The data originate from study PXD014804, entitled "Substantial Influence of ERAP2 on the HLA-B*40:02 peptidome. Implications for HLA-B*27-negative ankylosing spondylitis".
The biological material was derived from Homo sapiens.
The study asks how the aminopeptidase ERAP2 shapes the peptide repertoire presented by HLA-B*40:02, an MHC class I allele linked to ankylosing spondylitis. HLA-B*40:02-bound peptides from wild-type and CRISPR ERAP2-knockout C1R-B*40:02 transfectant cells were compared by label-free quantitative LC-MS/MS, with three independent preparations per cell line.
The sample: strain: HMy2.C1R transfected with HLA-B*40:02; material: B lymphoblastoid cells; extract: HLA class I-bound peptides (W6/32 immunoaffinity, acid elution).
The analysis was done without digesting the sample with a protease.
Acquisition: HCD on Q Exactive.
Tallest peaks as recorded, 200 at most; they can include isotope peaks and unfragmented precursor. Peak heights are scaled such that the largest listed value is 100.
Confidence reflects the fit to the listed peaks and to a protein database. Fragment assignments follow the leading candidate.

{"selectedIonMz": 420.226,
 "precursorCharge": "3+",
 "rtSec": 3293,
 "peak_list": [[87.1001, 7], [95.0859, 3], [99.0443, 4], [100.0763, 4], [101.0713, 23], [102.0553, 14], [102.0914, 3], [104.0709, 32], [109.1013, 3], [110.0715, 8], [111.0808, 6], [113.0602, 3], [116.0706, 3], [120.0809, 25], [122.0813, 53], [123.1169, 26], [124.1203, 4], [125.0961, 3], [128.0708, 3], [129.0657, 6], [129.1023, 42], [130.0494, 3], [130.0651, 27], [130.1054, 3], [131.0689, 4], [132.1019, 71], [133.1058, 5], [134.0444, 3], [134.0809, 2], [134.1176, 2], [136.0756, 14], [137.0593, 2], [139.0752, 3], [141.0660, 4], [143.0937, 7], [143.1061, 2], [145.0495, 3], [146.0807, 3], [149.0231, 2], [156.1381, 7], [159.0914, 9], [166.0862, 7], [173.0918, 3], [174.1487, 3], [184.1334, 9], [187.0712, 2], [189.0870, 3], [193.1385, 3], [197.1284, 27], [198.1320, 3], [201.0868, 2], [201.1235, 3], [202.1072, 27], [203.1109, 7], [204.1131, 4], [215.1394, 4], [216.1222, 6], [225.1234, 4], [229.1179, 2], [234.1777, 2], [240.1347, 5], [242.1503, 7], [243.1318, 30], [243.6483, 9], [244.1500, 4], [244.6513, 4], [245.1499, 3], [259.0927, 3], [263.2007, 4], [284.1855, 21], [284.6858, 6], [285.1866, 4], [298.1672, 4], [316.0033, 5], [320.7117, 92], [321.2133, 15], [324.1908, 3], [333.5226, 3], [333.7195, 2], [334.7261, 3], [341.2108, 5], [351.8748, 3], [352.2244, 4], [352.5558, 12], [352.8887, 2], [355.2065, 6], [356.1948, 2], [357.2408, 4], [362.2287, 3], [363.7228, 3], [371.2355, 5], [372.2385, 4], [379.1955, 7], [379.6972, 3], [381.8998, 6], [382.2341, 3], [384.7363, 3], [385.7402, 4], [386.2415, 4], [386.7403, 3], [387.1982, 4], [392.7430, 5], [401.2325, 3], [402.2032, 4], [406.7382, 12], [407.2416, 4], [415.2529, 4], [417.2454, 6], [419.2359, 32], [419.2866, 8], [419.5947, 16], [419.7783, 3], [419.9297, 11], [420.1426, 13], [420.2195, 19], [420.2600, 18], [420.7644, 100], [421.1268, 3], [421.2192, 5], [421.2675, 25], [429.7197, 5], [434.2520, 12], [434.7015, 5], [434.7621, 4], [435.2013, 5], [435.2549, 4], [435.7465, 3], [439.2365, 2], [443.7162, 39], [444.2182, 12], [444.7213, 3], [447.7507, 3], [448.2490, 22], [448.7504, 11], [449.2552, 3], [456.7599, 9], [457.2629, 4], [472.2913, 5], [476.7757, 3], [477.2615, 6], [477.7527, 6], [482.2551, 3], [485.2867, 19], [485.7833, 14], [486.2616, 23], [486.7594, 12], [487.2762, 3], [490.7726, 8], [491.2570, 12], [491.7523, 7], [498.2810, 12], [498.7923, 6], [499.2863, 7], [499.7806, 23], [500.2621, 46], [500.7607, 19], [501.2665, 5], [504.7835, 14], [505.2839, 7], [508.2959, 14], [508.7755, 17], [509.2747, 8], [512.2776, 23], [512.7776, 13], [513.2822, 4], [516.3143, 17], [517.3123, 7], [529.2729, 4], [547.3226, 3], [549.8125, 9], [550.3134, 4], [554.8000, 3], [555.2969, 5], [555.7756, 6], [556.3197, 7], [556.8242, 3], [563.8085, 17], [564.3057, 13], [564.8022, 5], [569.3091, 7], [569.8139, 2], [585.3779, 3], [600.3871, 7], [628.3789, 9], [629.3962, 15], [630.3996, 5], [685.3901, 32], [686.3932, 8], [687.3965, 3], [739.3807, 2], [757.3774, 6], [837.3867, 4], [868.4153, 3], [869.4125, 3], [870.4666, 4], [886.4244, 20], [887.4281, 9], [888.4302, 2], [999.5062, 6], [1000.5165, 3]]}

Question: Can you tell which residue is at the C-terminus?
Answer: Leucine or isoleucine (L/I).

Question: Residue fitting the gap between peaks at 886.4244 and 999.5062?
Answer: The gap is 113.0818, which matches leucine or isoleucine (L/I), residue mass 113.0841.

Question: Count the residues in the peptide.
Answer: Number of residues: 10.

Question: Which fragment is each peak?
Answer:
- 132.1019: y_1+ +L
- 529.2729: b_4+
- 757.3774: b_6+ +VE
- 379.1955: b_6++
- 886.4244: b_7+ +E
- 443.7162: b_7++
- 999.5062: b_8+ +L
- 500.2621: b_8++
- 242.1503: y_2-H2O+
- 243.1318: y_2-NH3+
- 240.1347: b_2-H2O+
- 868.4153: b_7-H2O+
- 491.2570: b_8-H2O++
- 555.7756: b_9-NH3++
- 101.0713: imm(Q)
- 102.0553: imm(E)
- 133.1058: y_1+ M+1
- 379.6972: b_6++ M+1
- 444.2182: b_7++ M+1
- 444.7213: b_7++ M+2
- 500.7607: b_8++ M+1
- 501.2665: b_8++ M+2
- 869.4125: b_7-H2O+ M+1
- 887.4281: b_7+ M+1
- 888.4302: b_7+ M+2
- 1000.5165: b_8+ M+1

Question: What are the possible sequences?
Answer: KERDVEELQL
Probability: 99%
Runners-up: nothing close

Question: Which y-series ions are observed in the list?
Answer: y1.

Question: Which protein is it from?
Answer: CAP-Gly domain-containing linker protein 1 (CLIP1, P30622), residues 954 to 963.

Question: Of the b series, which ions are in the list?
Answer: b4, b6, b7 and b8.